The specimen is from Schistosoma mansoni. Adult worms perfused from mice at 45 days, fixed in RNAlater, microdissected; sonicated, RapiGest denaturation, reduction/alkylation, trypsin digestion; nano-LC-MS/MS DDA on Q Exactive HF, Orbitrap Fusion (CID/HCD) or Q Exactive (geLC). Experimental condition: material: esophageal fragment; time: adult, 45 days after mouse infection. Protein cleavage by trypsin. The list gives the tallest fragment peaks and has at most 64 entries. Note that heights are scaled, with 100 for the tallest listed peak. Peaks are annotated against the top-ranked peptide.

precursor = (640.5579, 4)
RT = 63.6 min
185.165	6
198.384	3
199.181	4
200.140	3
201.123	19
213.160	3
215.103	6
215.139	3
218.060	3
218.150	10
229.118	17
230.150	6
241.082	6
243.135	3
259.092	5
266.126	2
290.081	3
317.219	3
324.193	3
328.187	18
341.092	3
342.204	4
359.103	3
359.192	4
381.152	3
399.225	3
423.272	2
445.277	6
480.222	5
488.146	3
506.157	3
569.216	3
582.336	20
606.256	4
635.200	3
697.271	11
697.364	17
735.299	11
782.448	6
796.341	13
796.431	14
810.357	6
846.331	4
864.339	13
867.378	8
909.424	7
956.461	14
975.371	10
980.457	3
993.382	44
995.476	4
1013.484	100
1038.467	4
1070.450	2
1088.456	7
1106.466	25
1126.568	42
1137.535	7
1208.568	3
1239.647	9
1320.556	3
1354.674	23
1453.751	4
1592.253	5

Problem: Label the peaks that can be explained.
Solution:
y2: 218.150
y3: 317.219
y4: 445.277
y5: 582.336
y6: 697.364
y7: 796.431
y8: 956.461
y9: 1013.484
y10: 1126.568
y11: 1239.647
y12: 1354.674
y13: 1453.751
b2: 230.150
b3: 359.192
b5: 606.256
b6: 735.299
b7: 864.339
b8: 993.382
b9: 1106.466
b11: 1320.556
y2-H2O: 200.140
y2-NH3: 201.123
y9-H2O: 995.476
b4-NH3^2+: 215.103
b7-H2O: 846.331
b8-H2O: 975.371
b9-H2O: 1088.456
int(LV-CO): 185.165
int(LV): 213.160
int(EL-CO): 215.139
int(GC[Carbamidomethyl]): 218.060
int(DL): 229.118
int(EE-H2O): 241.082
int(EL): 243.135
int(EE): 259.092
int(HQ): 266.126
int(C[Carbamidomethyl]E): 290.081
int(ELV-H2O): 324.193
int(LVD): 328.187
int(ELV): 342.204
int(DHQ): 381.152
int(DLLG): 399.225
int(VDHQ): 480.222
int(ESC[Carbamidomethyl]E): 506.157

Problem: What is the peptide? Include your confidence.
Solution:
* TKESC[Carbamidomethyl]EEELVDLLGC[Carbamidomethyl]VDHQVAK [confident]